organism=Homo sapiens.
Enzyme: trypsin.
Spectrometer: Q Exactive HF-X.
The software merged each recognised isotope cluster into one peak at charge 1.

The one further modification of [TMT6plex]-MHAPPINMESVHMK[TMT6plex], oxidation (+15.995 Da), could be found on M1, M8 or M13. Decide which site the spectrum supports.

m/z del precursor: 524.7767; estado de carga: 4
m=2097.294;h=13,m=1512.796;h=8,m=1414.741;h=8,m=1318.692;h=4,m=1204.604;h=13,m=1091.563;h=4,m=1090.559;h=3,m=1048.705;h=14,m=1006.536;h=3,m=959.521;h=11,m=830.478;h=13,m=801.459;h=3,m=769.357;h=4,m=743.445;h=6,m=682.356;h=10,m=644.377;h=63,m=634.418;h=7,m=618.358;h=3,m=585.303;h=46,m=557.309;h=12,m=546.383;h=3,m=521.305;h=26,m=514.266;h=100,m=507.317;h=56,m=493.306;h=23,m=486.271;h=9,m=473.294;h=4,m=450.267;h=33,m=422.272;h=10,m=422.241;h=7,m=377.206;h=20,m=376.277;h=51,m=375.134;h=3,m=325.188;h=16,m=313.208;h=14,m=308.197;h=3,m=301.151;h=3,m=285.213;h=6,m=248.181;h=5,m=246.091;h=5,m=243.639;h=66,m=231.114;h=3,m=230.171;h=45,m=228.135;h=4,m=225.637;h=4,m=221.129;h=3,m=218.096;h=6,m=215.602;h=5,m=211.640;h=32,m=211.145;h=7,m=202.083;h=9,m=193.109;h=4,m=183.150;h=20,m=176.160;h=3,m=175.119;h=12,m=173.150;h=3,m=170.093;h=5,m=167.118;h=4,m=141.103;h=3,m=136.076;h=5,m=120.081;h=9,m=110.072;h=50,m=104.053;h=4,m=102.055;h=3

A modification at M1 accounts for b1 at 377.206, b2 at 514.266 and b3 at 585.303, whereas one at M8 does not. The evidence from y2 at 507.317, b2 at 514.266 and y3 at 644.377 fits M1 and not M13. The modification resides on M1; written in full, [TMT6plex]-M[Oxidation]HAPPINMESVHMK[TMT6plex].

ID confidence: 99%
What each peak is:
102.06	Imm-E
104.05	Imm-M
110.07	Imm-H
183.15	int. PI-CO
211.15	int. PI
218.10	int. NM-CO
228.14	int. IN
230.17	intact tag
246.09	int. NM
308.20	int. PPI
325.19	int. PIN
375.13	int. NME
376.28	y1
377.21	b1
422.24	int. PPIN
450.27	b2-CH4SO
486.27	a2
507.32	y2
514.27	b2
521.31	b3-CH4SO
557.31	a3
585.30	b3
618.36	b4-CH4SO
644.38	y3
682.36	b4
743.45	y4
830.48	y5
959.52	y6
1006.54	b7
1090.56	y7
1091.56	y7 M+1
1204.60	y8
1414.74	y10